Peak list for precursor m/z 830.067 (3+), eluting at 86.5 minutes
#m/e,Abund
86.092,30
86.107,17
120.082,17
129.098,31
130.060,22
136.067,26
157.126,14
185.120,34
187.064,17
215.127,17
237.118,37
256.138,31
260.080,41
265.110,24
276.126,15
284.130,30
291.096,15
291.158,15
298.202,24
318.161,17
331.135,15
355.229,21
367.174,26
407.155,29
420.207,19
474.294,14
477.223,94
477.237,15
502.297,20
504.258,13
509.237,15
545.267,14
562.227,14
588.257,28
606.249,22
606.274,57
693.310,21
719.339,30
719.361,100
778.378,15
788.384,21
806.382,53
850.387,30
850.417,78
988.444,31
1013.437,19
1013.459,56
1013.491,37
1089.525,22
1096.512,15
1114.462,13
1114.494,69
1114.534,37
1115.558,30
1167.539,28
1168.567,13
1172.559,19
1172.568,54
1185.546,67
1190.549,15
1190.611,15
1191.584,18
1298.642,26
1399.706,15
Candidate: ALIGFC[+57.0215]GSPWTLATYMIEGEGSK
Conf.: firm, 99%
Lower-ranked matches: -
Molecular formula: C112H170N26O34S2 | Monoisotopic mass: 2487.1814 Da | Cleavages seen: 13 of 22 | Protein: Uroporphyrinogen decarboxylase (hemE, O25325) | Position in protein: 133-155 | Species: Helicobacter pylori | Neutral mass: 2487.179 Da
Fragment annotation: 719.36 (b(7)+), 1114.49 (y(10)+), 1185.55 (y(11)+), 606.27 (y(6)+), 1013.46 (y(9)+), 806.38 (b(8)+), 850.39 (y(8)+), 588.26 (y(6)-H2O+), 1167.54 (y(11)-H2O+), 1298.64 (y(12)+), 1089.53 (b(10)+), 788.38 (b(8)-H2O+), 355.23 (b(4)+), 502.30 (b(5)+), 1172.56 (b(11)-H2O+), 420.21 (y(4)+), 120.08 (imm F), 509.24 (int(TYMI)), 1096.51 (y(10)-H2O+), 1190.55 (b(11)+), 477.24 (y(5)+)

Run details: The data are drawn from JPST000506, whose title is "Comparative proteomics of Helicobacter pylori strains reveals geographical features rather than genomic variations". Digestion enzyme: trypsin.